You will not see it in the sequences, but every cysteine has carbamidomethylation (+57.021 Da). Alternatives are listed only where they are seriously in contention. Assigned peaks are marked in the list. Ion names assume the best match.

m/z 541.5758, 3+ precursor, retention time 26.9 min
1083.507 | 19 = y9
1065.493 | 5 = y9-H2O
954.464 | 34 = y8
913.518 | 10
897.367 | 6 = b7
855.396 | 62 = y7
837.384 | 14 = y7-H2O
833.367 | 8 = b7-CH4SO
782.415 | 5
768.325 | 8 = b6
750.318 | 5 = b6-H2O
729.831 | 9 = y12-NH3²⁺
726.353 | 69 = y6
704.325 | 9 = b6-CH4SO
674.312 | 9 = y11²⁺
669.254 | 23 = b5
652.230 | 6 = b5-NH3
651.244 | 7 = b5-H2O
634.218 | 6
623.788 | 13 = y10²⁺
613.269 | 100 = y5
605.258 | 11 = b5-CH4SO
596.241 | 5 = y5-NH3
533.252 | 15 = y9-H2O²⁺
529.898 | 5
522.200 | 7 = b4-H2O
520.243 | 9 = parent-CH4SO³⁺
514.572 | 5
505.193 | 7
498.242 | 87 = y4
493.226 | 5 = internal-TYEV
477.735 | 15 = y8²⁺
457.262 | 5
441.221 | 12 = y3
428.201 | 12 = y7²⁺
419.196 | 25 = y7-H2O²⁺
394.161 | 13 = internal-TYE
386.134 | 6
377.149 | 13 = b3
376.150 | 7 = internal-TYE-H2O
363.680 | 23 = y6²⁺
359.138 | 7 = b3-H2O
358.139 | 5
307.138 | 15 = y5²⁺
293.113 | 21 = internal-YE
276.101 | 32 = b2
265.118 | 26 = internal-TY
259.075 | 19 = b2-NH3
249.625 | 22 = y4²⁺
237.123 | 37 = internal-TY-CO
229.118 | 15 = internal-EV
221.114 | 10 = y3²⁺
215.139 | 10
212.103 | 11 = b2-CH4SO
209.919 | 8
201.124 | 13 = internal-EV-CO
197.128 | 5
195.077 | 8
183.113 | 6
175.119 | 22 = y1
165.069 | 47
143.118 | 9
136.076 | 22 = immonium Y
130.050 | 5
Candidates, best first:
  M[Oxidation]QTYEVELDGHER | near certain, 99%
PTMs: oxidation on M1 | Calculated mass: 1621.7042 Da | Bonds covered: 10 of 12 | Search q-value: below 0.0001 | Source protein: Succinate dehydrogenase iron-sulfur subunit (sdhB, Q0K8G0) | Position in protein: 20-32 | Precursor neutral mass: 1621.706 Da

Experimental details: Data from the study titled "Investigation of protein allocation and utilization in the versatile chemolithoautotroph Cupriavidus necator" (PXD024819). Organism(s): Cupriavidus necator H16. Sample details: strain: H16 (DSM 428); genome: GCA_000009285.2; material: whole cells; setting: chemostat steady state; medium: minimal medium, ammonium limitation (fructose carbon source); dilution rate: 0.20 per hour. Protease: trypsin. Fragment spectra were generated by HCD and measured on Q Exactive HF.